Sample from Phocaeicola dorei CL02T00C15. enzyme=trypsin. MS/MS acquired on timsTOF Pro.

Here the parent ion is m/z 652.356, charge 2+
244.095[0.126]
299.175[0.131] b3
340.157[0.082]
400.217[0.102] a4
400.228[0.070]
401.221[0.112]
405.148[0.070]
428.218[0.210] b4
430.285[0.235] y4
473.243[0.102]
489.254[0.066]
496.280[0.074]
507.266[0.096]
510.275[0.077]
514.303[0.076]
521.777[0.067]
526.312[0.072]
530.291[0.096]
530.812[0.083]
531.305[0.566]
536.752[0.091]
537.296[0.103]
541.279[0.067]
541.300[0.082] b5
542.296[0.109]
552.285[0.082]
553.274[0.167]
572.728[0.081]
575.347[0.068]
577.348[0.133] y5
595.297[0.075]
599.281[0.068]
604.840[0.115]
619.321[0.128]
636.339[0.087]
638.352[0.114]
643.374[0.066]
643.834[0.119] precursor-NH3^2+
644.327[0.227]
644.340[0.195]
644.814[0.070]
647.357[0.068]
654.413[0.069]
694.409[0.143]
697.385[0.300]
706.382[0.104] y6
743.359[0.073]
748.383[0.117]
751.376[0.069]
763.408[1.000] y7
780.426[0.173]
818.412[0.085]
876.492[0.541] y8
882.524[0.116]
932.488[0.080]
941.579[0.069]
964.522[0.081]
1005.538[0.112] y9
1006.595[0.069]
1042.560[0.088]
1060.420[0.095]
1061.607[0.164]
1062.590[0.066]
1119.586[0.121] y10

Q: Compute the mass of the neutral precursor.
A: 1302.697 Da, where the mass equals 2 times (m/z − 1.00728).

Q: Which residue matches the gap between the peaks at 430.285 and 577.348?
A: The match is phenylalanine (F): gap 147.063, residue mass 147.068.

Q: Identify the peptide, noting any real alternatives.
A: ALNELGEFGVVR
Estimated probability: 0.99
Also possible: -

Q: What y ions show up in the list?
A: y4, y5, y6, y7, y8, y9 and y10.

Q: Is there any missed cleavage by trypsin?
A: It has none.

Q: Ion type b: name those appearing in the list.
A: b3, b4 and b5.